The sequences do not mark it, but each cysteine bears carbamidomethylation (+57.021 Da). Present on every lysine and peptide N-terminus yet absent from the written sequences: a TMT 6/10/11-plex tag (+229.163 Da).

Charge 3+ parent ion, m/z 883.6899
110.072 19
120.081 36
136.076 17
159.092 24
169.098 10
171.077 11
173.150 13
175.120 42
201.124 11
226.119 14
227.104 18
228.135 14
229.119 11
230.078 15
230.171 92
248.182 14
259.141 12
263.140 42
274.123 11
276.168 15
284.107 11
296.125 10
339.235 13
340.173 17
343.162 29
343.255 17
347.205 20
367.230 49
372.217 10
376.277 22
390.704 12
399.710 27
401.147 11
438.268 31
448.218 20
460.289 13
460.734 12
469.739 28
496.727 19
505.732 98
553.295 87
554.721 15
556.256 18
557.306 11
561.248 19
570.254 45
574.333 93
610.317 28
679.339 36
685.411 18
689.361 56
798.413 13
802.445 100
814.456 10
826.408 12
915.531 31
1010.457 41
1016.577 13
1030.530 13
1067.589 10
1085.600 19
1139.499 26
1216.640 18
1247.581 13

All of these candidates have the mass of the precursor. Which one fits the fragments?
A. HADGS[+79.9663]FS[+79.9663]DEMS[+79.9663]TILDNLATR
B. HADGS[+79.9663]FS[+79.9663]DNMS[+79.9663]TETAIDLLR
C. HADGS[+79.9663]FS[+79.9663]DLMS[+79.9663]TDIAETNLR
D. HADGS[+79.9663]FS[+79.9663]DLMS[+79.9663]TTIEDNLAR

Option A. Ion types: b and y; matched: 13 for A, 5 for B, 5 for C and 5 for D.

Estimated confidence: 0.95
Fragment ions:
110.072	Imm-H
120.081	Imm-F
175.120	y_1
201.124	LD-CO internal
228.135	NL internal
229.119	LD internal
230.078	DN internal
230.171	whole tag
259.141	y_2-NH3
276.168	y_2
339.235	a_1
340.173	b_5-H3PO4^2+
343.162	LDN internal
347.205	y_3
367.230	b_1
438.268	b_2
460.289	y_4
553.295	b_3
554.721	b_8-H3PO4^2+
557.306	y_5-NH3
574.333	y_5
610.317	b_4
679.339	b_5-H3PO4
689.361	y_6
802.445	y_7
826.408	b_6-H3PO4
915.531	y_8
1016.577	y_9
1085.600	y_10-H3PO4
1216.640	y_11-H3PO4